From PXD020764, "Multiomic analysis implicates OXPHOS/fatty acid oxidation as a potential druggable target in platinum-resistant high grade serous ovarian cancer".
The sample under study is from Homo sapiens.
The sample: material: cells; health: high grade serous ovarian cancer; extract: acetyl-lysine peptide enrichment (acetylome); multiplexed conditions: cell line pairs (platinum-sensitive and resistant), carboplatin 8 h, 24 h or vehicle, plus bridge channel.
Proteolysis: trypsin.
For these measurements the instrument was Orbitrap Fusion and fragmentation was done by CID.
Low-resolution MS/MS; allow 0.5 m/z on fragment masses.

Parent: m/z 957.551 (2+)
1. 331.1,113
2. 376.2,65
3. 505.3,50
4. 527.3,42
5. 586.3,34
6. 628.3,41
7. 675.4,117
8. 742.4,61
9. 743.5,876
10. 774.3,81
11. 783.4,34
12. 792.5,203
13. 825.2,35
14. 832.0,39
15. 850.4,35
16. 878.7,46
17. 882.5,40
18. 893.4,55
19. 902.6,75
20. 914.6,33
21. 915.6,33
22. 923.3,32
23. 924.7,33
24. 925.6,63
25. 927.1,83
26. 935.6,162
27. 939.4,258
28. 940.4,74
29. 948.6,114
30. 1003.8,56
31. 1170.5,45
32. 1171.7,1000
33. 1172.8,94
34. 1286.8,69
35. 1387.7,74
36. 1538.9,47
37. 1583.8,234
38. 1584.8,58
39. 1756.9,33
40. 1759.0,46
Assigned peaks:
- y1, 376.2
- y2, 505.3
- y3, 675.4
- y4, 774.3
- y6, 902.6
- y7, 1003.8
- y9, 1171.7
- y9++, 586.3
- y10, 1286.8
- y11, 1387.7
- y13, 1583.8
- y13++, 792.5
- b1, 331.1
- b3, 527.3
- b4, 628.3
- b5, 743.5
- b13, 1538.9
- b7-H2O, 893.4
- precursor-H2O++, 948.6
- y9 13C, 1172.8
- y13 13C, 1584.8
Peptide matches:
- [TMT6plex]-TPVTDPATGAVK[Acetyl]EK[TMT6plex] (confidence 99%)
Bonds covered: 10 of 13; Precursor neutral mass: 1913.087 Da; Residues the ladder does not order: P2-V3, P6-A7, G9-A10